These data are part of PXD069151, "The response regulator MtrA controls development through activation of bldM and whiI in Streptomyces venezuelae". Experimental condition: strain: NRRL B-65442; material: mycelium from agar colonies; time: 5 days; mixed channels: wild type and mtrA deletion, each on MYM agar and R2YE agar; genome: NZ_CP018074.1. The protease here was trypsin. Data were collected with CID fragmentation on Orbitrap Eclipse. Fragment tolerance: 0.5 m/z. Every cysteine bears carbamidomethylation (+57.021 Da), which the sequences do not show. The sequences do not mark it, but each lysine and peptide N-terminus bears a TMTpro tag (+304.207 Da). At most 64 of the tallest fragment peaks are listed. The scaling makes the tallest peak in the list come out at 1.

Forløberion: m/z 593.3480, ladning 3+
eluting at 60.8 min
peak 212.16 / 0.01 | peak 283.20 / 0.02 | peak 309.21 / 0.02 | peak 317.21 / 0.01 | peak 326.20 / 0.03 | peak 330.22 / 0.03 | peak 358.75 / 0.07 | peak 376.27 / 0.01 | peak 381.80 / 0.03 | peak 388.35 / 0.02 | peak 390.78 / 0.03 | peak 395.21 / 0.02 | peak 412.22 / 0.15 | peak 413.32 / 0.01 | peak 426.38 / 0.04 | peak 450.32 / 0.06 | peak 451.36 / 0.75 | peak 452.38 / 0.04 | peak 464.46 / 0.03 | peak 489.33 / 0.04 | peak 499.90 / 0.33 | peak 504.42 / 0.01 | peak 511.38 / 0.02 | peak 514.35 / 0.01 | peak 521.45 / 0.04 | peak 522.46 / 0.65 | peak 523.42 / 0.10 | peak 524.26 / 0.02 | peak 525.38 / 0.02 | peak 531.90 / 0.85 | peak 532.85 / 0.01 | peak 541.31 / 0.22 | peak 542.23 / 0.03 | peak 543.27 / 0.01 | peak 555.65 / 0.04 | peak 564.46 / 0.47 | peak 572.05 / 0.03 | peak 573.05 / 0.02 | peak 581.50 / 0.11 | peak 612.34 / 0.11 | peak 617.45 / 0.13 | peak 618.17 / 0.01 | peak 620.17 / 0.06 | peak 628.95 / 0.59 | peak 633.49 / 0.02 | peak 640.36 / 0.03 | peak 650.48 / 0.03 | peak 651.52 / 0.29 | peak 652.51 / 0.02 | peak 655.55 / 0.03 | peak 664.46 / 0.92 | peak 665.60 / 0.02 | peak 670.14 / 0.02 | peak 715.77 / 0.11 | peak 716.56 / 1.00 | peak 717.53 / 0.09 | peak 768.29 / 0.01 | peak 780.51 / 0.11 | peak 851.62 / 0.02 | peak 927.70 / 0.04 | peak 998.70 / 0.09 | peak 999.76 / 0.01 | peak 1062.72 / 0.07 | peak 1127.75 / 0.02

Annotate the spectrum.
451.36 [y1 +K], 522.46 [y2 +A], 651.52 [y3 +E], 326.20 [y3++], 780.51 [y4 +E], 390.78 [y4++], 851.62 [y5 +A], 426.38 [y5++], 1062.72 [y7 +PN], 531.90 [y7++], 581.50 [y8++ +V], 489.33 [b2 +AI], 617.45 [b3 +Q], 716.56 [b4 +V], 927.70 [b6 +PN], 464.46 [b6++], 998.70 [b7 +A], 499.90 [b7++], 1127.75 [b8 +E], 564.46 [b8++], 628.95 [b9++ +E], 664.46 [b10++ +A], 633.49 [y3-H2O], 655.55 [b10-H2O++], 452.38 [y1 13C], 523.42 [y2 13C], 652.51 [y3 13C], 717.53 [b4 13C], 999.76 [b7 13C]

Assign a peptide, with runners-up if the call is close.
AIQVPNAEEAK - near certain, 99%

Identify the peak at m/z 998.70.
The peak at m/z 998.70 is the ion b7, which here means the first 7 residues (AIQVPNA), charge 1+.

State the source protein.
3-dehydroquinate synthase (aroB, A0A5P2D7B7), residues 74 to 84.

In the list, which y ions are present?
y1, y2, y3, y4, y5, y7 and y8.

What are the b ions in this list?
b2, b3, b4, b6, b7, b8, b9 and b10.